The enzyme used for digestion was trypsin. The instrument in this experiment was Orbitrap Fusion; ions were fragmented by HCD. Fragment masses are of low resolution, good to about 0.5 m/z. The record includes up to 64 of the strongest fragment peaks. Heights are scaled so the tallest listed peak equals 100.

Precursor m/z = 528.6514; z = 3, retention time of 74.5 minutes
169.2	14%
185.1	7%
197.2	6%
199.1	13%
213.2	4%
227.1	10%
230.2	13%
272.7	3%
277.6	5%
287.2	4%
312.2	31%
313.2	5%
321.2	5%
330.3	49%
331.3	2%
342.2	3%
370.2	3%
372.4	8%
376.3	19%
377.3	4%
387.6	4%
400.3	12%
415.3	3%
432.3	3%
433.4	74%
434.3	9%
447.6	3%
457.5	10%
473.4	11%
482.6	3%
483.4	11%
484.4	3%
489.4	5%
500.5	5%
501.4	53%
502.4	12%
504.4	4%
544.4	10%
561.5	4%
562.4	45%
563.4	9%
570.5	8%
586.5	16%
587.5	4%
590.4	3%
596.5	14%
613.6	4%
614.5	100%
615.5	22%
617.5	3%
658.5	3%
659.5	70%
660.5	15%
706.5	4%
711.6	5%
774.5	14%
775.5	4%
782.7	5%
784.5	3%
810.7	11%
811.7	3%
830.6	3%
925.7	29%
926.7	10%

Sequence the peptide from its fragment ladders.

For precursor m/z 528.6514 and charge 3+: neutral mass 1582.932 Da.

Series: y; read from: C-terminus; start: water plus a proton (19.018):
y1 376.3: +357.3 = K(+229.16)
y2 433.4: +57.1 = G
y3 562.4: +129.0 = E
y4 659.5: +97.1 = P
y5 774.5: +115.0 = D
Step from the final y ion to the whole peptide (MH+): 809.4 = a stretch of undetermined residues

Reading from the N-terminal end, the b series starts at a proton (1.007):
b2 400.3: +399.3 = a mass that would fit A + V, or G + L/I, after taking off the terminal +229.16
b3 501.4: +101.1 = T
b4 614.5: +113.1 = L/I
b5 711.6: +97.1 = P
b6 810.7: +99.1 = V
b7 925.7: +115.0 = D

These steps get as far as [399.3 Da]TLPVDPEGK[TMT6plex], leaving the gaps open. Mass does not tell L from I, so L stands for either.

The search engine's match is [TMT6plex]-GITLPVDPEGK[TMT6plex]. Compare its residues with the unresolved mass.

[TMT6plex]-GI weighs 399.268, for the gap of 399.3.
Peptide mass: 1582.934 Da (calculated).

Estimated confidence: secure
Peak identities: 330.3 y4 2+; 372.4 a2; 376.3 y1; 377.3 y1 iso1; 400.3 b2; 433.4 y2; 434.3 y2 iso1; 473.4 a3; 483.4 b3-H2O; 484.4 b3-H2O iso1; 501.4 b3; 502.4 b3 iso1; 544.4 y3-H2O; 562.4 y3; 563.4 y3 iso1; 586.5 a4; 596.5 b4-H2O; 614.5 b4; 615.5 b4 iso1; 659.5 y4; 660.5 y4 iso1; 711.6 b5; 774.5 y5; 775.5 y5 iso1; 810.7 b6; 811.7 b6 iso1; 925.7 b7; 926.7 b7 iso1